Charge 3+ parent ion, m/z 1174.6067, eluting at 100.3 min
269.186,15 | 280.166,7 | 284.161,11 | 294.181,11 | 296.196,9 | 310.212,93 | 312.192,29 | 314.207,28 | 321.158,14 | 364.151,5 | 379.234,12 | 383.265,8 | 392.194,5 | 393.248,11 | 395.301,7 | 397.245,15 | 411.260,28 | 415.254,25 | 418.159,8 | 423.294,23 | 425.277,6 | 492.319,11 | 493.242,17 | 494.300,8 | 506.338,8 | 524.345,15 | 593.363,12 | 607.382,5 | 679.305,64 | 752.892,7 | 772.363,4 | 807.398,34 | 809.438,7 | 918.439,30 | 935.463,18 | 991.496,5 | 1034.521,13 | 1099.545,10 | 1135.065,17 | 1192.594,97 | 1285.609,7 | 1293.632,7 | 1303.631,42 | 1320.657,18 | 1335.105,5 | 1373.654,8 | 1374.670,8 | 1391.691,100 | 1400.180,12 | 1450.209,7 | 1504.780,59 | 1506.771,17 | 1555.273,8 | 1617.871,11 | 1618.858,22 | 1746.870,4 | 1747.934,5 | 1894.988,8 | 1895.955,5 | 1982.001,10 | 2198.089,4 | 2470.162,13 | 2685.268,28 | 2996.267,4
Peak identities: 294.181 -> int ITP-H2O, 296.196 -> b3-H2O, 310.212 -> int PIV, 312.192 -> int ITP, 314.207 -> b3, 321.158 -> y3, 364.151 -> int ESF, 392.194 -> y4, 397.245 -> b4-H2O, 411.260 -> int TPIV, 415.254 -> b4, 418.159 -> int TNSD, 423.294 -> int PIVI, 425.277 -> int IITP, 493.242 -> y5, 494.300 -> b5-H2O, 524.345 -> int PIVIT, 607.382 -> b6-H2O, 679.305 -> y7, 752.892 -> y15(2+), 807.398 -> y8, 809.438 -> y16(2+), 918.439 -> y9-NH3, 935.463 -> y9, 1034.521 -> y10, 1192.594 -> y12, 1303.631 -> y13-NH3, 1320.657 -> y13, 1374.670 -> y14-NH3, 1391.691 -> y14, 1504.780 -> y15, 1506.771 -> b29-NH3(2+), 1617.871 -> y16, 2470.162 -> y24, 2685.268 -> y26
Call: SIITPIVITNSDASESFEILAQGTVQKGETACAK
Assignment confidence: 90%
PTMs: none
Elemental formula: C152H253N39O54S
Theoretical neutral mass: 3520.7971 Da
Mass error: +0.3 ppm
Intensity explained: 78%
Bond coverage: 16 of 33
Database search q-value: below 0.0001
From protein: Glucose-specific phosphotransferase enzyme IIA component (crr, A0A0B6AY54)
Organism: Priestia megaterium

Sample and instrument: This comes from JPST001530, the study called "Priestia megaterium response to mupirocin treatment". The sample is from Priestia megaterium NBRC 15308 = ATCC 14581. Proteolysis: trypsin. Instrument for these spectra: Q Exactive.